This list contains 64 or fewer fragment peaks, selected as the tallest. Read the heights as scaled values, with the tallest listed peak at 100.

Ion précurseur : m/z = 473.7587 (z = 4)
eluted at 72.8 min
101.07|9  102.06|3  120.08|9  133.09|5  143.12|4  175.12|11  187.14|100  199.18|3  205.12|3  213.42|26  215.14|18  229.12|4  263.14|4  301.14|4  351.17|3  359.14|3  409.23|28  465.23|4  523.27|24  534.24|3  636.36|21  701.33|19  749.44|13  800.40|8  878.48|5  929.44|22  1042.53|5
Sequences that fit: {"ADLSNSIEVLESFKLAR": "90%"}
PTMs: none
Formula: C83H138N22O28
Monoisotopic mass: 1891.0051 Da
Error: +0.3 ppm
Matched intensity: 19%
Bond coverage: 4 of 16
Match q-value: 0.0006
Stretches of unproven order: A1-I7, E8-V9, E11-A16
Fragment annotation: [(102.06, "Imm-E"), (120.08, "Imm-F"), (175.12, "y1"), (701.33, "b7"), (929.44, "b9"), (1042.53, "b10")]

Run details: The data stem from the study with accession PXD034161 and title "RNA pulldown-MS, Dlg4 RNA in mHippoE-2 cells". The sample derives from Mus musculus. Sample conditions: strain: mHippoE-2; material: hippocampal cell line lysate; extract: RNA pulldown, streptavidin-agarose, biotin elution. Protease: trypsin. Acquisition instrument: Q Exactive HF.